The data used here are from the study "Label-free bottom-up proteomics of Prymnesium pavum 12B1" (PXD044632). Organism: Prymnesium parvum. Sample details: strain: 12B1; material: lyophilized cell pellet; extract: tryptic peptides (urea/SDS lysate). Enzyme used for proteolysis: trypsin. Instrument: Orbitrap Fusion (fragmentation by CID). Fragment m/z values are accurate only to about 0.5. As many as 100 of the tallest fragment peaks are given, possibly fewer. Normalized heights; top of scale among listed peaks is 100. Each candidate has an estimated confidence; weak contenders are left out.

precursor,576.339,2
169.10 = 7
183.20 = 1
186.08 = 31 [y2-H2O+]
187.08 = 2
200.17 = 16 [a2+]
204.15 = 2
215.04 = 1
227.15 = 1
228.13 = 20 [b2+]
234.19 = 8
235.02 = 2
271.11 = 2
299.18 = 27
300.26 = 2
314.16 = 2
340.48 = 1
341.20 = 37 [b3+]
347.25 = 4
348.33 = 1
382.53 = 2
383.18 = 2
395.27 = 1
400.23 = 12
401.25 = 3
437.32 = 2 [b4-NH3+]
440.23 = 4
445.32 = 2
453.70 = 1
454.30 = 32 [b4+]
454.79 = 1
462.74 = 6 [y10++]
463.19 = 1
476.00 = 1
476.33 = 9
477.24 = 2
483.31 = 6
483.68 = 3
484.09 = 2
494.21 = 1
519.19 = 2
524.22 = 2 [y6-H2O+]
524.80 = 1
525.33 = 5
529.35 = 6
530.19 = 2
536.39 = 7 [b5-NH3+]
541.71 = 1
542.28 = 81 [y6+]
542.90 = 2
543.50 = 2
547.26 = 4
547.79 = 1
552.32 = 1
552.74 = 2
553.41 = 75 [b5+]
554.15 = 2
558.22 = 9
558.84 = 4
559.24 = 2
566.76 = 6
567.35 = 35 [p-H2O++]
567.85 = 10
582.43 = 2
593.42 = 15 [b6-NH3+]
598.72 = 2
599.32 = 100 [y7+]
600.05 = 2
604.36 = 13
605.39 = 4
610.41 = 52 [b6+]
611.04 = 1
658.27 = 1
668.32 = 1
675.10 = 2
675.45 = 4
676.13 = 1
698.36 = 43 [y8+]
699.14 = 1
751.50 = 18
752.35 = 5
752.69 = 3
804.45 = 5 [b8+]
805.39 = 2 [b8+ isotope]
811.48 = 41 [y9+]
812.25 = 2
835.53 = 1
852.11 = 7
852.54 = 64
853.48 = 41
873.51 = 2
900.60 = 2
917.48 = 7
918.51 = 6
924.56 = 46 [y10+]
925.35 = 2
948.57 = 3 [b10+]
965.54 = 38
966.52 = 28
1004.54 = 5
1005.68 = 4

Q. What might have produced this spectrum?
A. NIILVGPPGSGK [confident]